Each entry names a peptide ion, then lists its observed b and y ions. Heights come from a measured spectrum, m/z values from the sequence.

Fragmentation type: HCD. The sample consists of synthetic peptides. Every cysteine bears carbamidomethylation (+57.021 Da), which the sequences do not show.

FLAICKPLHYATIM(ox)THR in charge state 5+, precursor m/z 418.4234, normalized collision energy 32
- m/z 156.593 (112) y2++
- m/z 175.119 (918) y1
- m/z 207.116 (326) y3++
- m/z 261.160 (550) b2
- m/z 280.634 (122) y4++
- m/z 312.178 (489) y2
- m/z 332.197 (214) b3
- m/z 337.176 (133) y5++
- m/z 382.522 (41) y9+++
- m/z 387.700 (194) y6++
- m/z 413.226 (999) y3
- m/z 415.227 (112) b10+++
- m/z 423.219 (143) y7++
- m/z 452.568 (102) y11+++
- m/z 472.275 (61) b8++
- m/z 495.266 (112) y12+++
- m/z 504.750 (224) y8++
- m/z 548.610 (336) y13+++
- m/z 560.261 (673) y4
- m/z 573.280 (601) y9++
- m/z 586.304 (102) y14+++
- m/z 622.336 (367) b10++
- m/z 629.822 (82) y10++
- m/z 673.345 (357) y5
- m/z 678.348 (550) y11++
- m/z 742.396 (235) y12++
- m/z 774.393 (449) y6
- m/z 822.411 (194) y13++
- m/z 845.430 (469) y7
- m/z 1008.493 (306) y8

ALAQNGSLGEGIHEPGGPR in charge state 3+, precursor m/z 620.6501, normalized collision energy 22
- m/z 185.128 (310) b2
- m/z 256.166 (140) b3
- m/z 272.172 (20) y2
- m/z 375.188 (20) y7++
- m/z 384.224 (70) b4
- m/z 460.241 (50) y9++
- m/z 483.267 (70) y5
- m/z 498.267 (70) b5
- m/z 524.762 (20) y10++
- m/z 553.273 (200) y11++
- m/z 609.815 (120) y12++
- m/z 612.310 (30) y6
- m/z 653.331 (150) y13++
- m/z 681.842 (559) y14++
- m/z 689.341 (20) b14++
- m/z 738.863 (959) y15++
- m/z 749.369 (30) y7
- m/z 794.889 (100) b17++
- m/z 802.892 (430) y16++
- m/z 838.411 (999) y17++

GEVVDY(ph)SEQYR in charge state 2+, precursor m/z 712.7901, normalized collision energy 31
- m/z 175.119 (80) y1
- m/z 187.071 (410) b2
- m/z 286.140 (420) b3
- m/z 338.182 (90) y2
- m/z 385.208 (30) b4
- m/z 466.241 (80) y3
- m/z 520.690 (40) y7++
- m/z 570.224 (180) y8++
- m/z 595.283 (70) y4
- m/z 619.758 (20) y9++
- m/z 682.315 (200) y5
- m/z 925.345 (320) y6
- m/z 1040.372 (999) y7
- m/z 1139.441 (569) y8
- m/z 1238.509 (70) y9

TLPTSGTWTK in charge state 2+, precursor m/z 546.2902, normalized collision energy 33
- m/z 147.113 (90) y1
- m/z 215.139 (190) b2
- m/z 248.160 (100) y2
- m/z 434.240 (130) y3
- m/z 439.224 (949) y8++
- m/z 535.287 (50) y4
- m/z 592.309 (130) y5
- m/z 679.341 (659) y6
- m/z 780.389 (699) y7
- m/z 877.441 (999) y8